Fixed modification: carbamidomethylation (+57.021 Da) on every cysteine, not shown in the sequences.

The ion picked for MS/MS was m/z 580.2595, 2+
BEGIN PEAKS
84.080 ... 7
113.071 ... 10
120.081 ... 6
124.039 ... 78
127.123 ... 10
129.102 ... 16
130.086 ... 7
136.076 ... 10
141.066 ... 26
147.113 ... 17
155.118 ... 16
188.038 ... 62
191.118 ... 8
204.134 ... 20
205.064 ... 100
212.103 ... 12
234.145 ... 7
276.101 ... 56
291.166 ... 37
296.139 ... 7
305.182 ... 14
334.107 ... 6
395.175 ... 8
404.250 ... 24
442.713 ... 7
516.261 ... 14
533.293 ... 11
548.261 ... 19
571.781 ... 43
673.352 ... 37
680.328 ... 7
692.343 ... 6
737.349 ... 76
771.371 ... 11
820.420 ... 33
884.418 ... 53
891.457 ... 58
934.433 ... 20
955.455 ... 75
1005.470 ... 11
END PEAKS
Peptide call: GM[Oxidation]AFGM[Oxidation]EIGSK, firm
Modified residues: oxidation on M2 and oxidation on M6
Calculated mass: 1158.5049 Da
Explained intensity: 68%
Bond coverage: 9 of 10
Protein: Lipoprotein signal peptidase (lspA, A0A2A6EFV4)
Residues: 53-63
Residues whose order the peaks leave open: G1-M2
Fragment ions:
84.080,imm K-NH3
120.081,imm F
129.102,y1-H2O
130.086,y1-NH3
141.066,b2-CH4SO
147.113,y1
205.064,b2
212.103,b3-CH4SO
234.145,y2
276.101,b3
291.166,y3
334.107,internal-GM[Oxidation]E
404.250,y4
442.713,y8++
516.261,y5-NH3
533.293,y5
548.261,precursor-CH4SO++
673.352,y7-CH4SO
680.328,y6
737.349,y7
820.420,y8-CH4SO
884.418,y8
891.457,y9-CH4SO
955.455,y9

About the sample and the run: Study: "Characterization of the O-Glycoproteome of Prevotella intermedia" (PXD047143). Source species: Prevotella intermedia ATCC 25611 = DSM 20706. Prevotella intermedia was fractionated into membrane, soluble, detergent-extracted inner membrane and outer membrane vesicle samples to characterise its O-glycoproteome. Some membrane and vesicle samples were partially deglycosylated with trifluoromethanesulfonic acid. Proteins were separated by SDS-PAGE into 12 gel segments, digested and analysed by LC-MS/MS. The sample: strain: ATCC 25611. Protein cleavage by trypsin. Mass spectrometer: Orbitrap Fusion Lumos.